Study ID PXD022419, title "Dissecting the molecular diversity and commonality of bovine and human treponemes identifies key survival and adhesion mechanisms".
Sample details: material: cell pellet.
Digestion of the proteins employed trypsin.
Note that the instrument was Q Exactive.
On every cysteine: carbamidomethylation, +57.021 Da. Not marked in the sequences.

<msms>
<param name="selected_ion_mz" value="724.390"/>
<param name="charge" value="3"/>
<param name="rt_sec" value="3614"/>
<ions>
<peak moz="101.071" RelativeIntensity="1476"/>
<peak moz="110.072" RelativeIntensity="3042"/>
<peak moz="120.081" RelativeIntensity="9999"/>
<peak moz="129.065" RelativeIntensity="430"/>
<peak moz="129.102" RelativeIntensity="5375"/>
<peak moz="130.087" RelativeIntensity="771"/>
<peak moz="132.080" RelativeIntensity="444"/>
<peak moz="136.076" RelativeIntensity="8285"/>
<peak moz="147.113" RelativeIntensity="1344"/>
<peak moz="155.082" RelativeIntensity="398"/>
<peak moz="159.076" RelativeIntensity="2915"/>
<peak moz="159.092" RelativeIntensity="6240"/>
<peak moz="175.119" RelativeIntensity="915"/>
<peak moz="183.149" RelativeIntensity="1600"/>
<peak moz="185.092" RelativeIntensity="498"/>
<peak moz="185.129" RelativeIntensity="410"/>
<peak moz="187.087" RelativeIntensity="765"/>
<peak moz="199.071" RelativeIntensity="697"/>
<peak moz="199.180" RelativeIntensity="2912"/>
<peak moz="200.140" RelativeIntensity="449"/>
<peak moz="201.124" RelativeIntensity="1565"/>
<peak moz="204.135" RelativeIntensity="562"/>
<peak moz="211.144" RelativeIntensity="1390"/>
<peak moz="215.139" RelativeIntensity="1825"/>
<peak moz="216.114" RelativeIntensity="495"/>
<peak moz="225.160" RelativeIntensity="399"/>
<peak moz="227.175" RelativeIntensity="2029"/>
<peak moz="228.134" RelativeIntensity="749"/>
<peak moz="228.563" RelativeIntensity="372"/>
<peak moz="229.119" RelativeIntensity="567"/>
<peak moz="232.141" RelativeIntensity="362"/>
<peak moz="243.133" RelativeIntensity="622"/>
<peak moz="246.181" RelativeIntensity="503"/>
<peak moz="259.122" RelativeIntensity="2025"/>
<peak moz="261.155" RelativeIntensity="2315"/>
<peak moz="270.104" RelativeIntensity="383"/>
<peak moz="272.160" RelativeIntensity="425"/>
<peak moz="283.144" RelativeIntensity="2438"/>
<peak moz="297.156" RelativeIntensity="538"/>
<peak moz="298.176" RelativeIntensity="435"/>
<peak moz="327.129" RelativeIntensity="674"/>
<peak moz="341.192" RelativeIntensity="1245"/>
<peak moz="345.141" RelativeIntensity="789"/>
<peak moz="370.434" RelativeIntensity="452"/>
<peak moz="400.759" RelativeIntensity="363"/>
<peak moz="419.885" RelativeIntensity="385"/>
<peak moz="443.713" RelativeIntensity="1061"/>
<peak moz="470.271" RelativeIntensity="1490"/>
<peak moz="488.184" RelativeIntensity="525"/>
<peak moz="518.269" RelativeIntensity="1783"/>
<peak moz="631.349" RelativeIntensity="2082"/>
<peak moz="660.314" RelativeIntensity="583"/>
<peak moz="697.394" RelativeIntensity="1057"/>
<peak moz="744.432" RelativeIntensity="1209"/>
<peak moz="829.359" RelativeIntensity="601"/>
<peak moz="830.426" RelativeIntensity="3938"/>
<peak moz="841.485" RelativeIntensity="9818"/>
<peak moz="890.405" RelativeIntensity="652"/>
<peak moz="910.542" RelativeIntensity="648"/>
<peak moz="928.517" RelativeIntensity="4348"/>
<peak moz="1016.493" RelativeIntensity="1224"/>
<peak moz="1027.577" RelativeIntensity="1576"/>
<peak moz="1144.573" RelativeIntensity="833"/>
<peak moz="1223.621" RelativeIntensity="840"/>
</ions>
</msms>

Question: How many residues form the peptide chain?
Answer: The peptide has 20 residues.

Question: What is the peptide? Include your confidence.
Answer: KLSTDDIGWQVSPLINATGR (confidence 99%)

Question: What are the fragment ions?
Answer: Imm-Q at 101.071, Imm-W at 159.092, y1+ at 175.119, b2-NH3+ at 225.160, y2+ at 232.141, internal SPL at 298.176, y5+ at 518.269, y6+ at 631.349, b6+ at 660.314, y7+ at 744.432, b8+ at 830.426, y8+ at 841.485, y9+ at 928.517, b9+ at 1016.493, y10+ at 1027.577, b10+ at 1144.573